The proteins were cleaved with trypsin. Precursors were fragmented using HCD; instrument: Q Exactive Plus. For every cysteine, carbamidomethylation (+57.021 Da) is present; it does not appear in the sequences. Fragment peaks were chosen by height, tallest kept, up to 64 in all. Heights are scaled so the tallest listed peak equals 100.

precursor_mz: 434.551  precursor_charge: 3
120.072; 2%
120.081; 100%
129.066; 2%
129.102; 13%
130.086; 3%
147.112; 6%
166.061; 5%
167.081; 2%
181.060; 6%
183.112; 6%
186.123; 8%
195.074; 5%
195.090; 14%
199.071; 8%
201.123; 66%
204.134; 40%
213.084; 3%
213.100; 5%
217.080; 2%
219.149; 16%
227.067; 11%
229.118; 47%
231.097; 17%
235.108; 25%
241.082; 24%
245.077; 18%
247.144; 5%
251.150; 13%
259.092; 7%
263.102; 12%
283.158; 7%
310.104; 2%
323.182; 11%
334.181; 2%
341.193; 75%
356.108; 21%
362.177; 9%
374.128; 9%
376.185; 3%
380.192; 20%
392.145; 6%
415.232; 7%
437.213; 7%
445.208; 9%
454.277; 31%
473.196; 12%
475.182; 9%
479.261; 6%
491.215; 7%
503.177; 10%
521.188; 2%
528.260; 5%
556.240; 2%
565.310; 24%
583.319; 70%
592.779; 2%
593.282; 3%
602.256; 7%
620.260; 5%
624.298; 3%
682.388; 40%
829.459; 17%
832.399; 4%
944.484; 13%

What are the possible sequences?
VQ(deam)EDFVEIHGK
Chance of being right: 98%

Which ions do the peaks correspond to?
[(120.081, "F immonium"), (129.102, "y1-H2O"), (130.086, "y1-NH3"), (147.112, "y1"), (186.123, "y2-H2O"), (201.123, "a2"), (204.134, "y2"), (217.080, "internal ED-CO"), (219.149, "internal FV-CO"), (227.067, "internal ED-H2O"), (229.118, "b2"), (231.097, "internal Q(deam)E-CO"), (235.108, "internal DF-CO"), (241.082, "internal Q(deam)E-H2O"), (245.077, "internal ED"), (247.144, "internal FV"), (251.150, "internal IH"), (259.092, "internal Q(deam)E"), (263.102, "internal DF"), (283.158, "y5-H2O++"), (323.182, "y3-H2O"), (341.193, "y3"), (376.185, "internal FVE"), (380.192, "internal EIH"), (392.145, "internal EDF"), (415.232, "y7++"), (437.213, "internal EIHG"), (454.277, "y4"), (479.261, "internal VEIH"), (491.215, "internal EDFV"), (521.188, "internal Q(deam)EDF"), (528.260, "y9-H2O++"), (565.310, "y5-H2O"), (583.319, "y5"), (592.779, "y10-H2O++"), (593.282, "y10-H2O++ iso1"), (620.260, "b5"), (682.388, "y6"), (829.459, "y7"), (944.484, "y8")]

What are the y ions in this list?
y1, y2, y3, y4, y5, y6, y7 and y8.